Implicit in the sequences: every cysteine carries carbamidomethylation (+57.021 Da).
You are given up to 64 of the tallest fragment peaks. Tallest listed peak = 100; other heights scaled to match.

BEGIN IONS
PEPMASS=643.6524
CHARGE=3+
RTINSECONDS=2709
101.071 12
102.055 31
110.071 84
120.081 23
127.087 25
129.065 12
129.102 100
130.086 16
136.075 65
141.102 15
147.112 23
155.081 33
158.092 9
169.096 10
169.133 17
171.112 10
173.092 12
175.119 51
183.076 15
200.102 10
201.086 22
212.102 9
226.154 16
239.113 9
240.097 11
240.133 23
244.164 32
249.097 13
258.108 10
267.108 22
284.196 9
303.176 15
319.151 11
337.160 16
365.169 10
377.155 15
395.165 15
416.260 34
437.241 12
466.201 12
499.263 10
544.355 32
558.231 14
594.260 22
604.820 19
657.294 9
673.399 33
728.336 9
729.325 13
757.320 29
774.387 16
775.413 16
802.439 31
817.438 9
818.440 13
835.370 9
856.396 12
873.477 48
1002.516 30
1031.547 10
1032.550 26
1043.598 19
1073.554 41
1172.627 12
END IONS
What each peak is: 110.071: imm H | 136.075: imm Y | 175.119: y1 | 873.477: y7 | 1073.554: y9 | 416.260: y3 | 673.399: y5 | 544.355: y4 | 102.055: imm E | 802.439: y6 | 1002.516: y8 | 757.320: b6 | 267.108: int(HE) | 594.260: b5 | 201.086: int(AE) | 337.160: b3 | 183.076: b2-NH3 | 303.176: y2 | 395.165: int(QHE) | 377.155: int(QHE-H2O) | 558.231: int(HEQY) | 729.325: a6 | 249.097: int(HE-H2O) | 856.396: b7 | 173.092: int(AE-CO) | 466.201: b4 | 437.241: y7++ | 1172.627: y10 | 101.071: imm Q | 240.097: int(EQ-H2O) | 319.151: b3-H2O | 200.102: b2 | 258.108: int(EQ) | 171.112: int(VA) | 239.113: int(HE-CO) | 158.092: y1-NH3
Potential peptides:
- AQHEQYVAEAEEKLQR | firm
Elemental formula: C82H129N25O29; Theoretical neutral mass: 1927.9388 Da; Backbone bonds with an ion: 14 of 15; Species: Homo sapiens; Residues the ladder does not order: A1-Q2

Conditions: The specimen is from Homo sapiens. The digest was prepared with trypsin. For these spectra the fragmentation method was HCD.